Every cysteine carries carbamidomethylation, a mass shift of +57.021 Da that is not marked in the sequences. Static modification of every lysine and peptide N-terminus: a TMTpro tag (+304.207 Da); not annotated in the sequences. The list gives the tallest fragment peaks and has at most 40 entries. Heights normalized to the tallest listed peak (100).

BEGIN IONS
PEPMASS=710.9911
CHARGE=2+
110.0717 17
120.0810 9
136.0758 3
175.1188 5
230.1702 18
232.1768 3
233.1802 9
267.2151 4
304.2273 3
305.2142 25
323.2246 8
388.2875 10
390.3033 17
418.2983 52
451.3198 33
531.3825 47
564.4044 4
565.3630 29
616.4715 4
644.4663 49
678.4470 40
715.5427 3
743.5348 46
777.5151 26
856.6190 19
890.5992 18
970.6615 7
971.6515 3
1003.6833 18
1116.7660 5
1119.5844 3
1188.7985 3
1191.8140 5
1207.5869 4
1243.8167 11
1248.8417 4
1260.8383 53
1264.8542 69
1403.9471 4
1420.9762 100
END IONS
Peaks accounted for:
intact tag 305.2142
a1 390.3033
b1 418.2983
y1 451.3198
b2 531.3825
y2 565.3630
a3 616.4715
b3 644.4663
y3 678.4470
a4 715.5427
b4 743.5348
y4 777.5151
b5 856.6190
y5 890.5992
b6 970.6615
b6+i 971.6515
y6 1003.6833
parent 1420.9762
Assignment: LLLVLNK
Conf.: toss-up
Next best: LILVLNK - toss-up

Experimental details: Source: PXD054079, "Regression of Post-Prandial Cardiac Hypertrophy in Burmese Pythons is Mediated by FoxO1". Sample species: Python bivittatus. Sample conditions: material: heart ventricle tissue; mixed: pooled feeding timepoints (TMT multiplex). The peptides come from proteins digested with trypsin. For these measurements the instrument was Q Exactive HF-X. The software merged each recognised isotope cluster into one peak at charge 1.